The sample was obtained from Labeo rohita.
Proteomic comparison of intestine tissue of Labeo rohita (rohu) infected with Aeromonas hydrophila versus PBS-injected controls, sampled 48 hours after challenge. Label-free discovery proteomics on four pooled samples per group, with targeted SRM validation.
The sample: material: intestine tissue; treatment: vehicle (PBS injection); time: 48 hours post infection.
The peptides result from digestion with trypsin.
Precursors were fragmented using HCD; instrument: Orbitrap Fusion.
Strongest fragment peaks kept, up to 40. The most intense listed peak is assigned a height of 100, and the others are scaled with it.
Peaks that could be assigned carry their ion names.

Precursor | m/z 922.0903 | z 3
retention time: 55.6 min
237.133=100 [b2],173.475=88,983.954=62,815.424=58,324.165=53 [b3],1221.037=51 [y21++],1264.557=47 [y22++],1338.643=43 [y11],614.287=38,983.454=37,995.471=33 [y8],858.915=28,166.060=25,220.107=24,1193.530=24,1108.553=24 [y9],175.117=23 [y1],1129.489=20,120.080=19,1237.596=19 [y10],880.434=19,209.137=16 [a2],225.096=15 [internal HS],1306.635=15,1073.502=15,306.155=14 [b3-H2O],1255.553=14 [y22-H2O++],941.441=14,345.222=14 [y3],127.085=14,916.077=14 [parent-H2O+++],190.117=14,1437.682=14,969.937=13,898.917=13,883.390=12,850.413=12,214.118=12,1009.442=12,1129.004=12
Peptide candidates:
* VHSPSGALEEC[Carbamidomethyl]C[Carbamidomethyl]VTEIDEDKYAVR - 90%
Calculated monoisotopic mass: 2763.2480 Da
Precursor error: +0.4 ppm
Matched intensity: 44%
Backbone bonds with an ion: 8 of 23
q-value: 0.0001
Observed mass: 2763.249 Da
Residues the ladder does not order: V1-H2, P4-V13, D17-Y21, A22-V23